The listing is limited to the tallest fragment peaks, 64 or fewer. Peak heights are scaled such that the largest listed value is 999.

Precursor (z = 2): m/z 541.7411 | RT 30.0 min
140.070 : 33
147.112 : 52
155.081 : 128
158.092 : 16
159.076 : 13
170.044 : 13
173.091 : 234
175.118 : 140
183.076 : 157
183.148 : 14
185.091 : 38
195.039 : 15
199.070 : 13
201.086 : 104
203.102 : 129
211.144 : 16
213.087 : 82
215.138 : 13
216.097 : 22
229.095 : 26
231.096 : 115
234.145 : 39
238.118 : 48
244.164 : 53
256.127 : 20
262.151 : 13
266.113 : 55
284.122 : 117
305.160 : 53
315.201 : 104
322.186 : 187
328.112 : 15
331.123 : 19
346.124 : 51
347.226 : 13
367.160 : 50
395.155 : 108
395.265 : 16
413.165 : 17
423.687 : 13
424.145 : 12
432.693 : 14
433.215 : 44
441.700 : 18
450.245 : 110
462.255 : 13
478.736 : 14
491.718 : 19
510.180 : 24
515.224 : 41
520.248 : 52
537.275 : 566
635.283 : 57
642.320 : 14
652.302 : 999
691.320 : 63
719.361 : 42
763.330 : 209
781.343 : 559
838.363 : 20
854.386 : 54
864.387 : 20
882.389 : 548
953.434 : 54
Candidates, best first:
* EATEDSQFR (prob. 0.99)
Calculated monoisotopic mass: 1081.4676 Da | Matched intensity: 78% | Bonds covered: 8 of 8 | From protein: Vacuolar-sorting protein BRO1 (BRO1, F4HXZ1) | Position in protein: 473-481 | Species: Arabidopsis thaliana | Precursor neutral mass: 1081.468 Da | Residues whose order the peaks leave open: none
Fragment matches:
175.118: y1
322.186: y2
450.245: y3
537.275: y4
652.302: y5
781.343: y6
882.389: y7
441.700: y7++
953.434: y8
201.086: b2
158.092: y1-NH3
305.160: y2-NH3
433.215: y3-NH3
520.248: y4-NH3
763.330: y6-H2O
864.387: y7-H2O
432.693: y7-H2O++
183.076: b2-H2O
284.122: b3-H2O
413.165: b4-H2O
173.091: a2
203.102: internal TE-CO
213.087: internal TE-H2O
216.097: internal SQ
231.096: internal TE
328.112: internal TED-H2O
331.123: internal DSQ
346.124: internal TED

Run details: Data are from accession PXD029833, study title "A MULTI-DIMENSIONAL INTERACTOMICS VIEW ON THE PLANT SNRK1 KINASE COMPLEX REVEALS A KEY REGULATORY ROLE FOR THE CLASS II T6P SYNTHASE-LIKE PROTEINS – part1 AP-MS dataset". Species: Arabidopsis thaliana. The protein sample was treated with trypsin for digestion.